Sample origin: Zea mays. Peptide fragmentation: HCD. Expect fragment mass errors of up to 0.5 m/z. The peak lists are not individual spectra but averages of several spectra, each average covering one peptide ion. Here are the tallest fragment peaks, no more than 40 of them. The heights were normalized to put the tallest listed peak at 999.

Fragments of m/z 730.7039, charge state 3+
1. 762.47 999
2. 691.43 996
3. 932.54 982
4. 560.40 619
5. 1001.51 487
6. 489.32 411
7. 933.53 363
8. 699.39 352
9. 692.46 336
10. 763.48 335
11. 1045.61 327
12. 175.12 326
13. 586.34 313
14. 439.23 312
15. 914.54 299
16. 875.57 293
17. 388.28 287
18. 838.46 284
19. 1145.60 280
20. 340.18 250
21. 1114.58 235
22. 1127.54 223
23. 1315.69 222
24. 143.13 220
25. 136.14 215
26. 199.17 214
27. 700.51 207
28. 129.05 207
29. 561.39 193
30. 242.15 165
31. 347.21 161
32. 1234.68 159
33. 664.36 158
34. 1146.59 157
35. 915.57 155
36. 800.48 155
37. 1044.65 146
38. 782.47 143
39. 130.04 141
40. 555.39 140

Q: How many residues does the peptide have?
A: It has 23 residues.

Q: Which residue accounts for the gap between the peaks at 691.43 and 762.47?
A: Subtraction gives 71.04, which matches the residue mass of alanine (A) (71.04).

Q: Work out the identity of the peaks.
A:
  388.28 y_4
  489.32 y_5 +T
  560.40 y_6 +A
  691.43 y_7 +M
  762.47 y_8 +A
  875.57 y_9 +L
  932.54 y_10 +G
  1045.61 y_11 +I
  340.18 b_3 +DSH
  439.23 b_4 +V
  586.34 b_5 +F
  699.39 b_6 +I
  800.48 b_7 +T
  914.54 b_9 +GG
  1001.51 b_10 +S
  1145.60 b_12 +SG
  1315.69 b_14 +IG
  782.47 b_7-H2O
  1127.54 b_12-H2O
  175.12 y_1 or a_2
  561.39 y_6 isotope
  692.46 y_7 isotope
  700.51 b_6 isotope
  763.48 y_8 isotope
  933.53 y_10 isotope
  1146.59 b_12 isotope

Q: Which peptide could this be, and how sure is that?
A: DSHVFITGGSSGIGLAMATAAAR [99%]

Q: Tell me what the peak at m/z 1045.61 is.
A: The signal at m/z 1045.61 is annotated y_11: the last 11 residues (IGLAMATAAAR), charge 1+.